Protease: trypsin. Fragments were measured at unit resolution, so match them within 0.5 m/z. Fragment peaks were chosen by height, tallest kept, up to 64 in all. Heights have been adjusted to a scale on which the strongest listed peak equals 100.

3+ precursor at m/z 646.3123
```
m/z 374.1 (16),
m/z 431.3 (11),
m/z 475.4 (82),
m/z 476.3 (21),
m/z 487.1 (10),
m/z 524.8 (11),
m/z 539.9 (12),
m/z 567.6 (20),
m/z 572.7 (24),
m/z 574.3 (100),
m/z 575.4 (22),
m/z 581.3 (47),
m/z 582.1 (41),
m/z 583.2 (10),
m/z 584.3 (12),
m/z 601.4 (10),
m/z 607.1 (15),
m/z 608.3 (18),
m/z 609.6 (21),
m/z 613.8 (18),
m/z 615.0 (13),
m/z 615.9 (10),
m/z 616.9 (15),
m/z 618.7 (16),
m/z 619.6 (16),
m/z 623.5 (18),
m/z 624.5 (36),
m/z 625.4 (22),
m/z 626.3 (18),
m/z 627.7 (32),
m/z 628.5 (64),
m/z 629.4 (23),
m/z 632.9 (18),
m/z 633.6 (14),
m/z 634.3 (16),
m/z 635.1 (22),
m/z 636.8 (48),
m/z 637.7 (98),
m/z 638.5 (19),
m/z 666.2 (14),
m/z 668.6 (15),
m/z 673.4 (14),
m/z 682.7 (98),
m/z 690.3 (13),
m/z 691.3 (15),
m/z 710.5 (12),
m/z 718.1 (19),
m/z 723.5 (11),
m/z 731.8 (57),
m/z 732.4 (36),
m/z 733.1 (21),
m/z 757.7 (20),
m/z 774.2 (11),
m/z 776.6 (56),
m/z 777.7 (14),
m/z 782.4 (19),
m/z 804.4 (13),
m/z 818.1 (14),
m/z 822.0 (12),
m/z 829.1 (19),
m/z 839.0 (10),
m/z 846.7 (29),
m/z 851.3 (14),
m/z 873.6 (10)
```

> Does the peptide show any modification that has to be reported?
No, nothing to report.

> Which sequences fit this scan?
- YMEHEKETLMAVTQAR | 0.99

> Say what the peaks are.
574.3 (y5), 682.7 (b11^2), 475.4 (y4), 731.8 (b12^2), 776.6 (y7), 581.3 (b9^2), 624.5 (y11^2), 846.7 (b14^2), 575.4 (y5 13C), 476.3 (y4 13C), 757.7 (y13^2), 782.4 (b13^2), 777.7 (y7 13C), 690.3 (b5), 822.0 (y14^2), 524.8 (b8^2)

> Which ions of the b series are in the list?
b5, b8, b9, b11, b12, b13 and b14.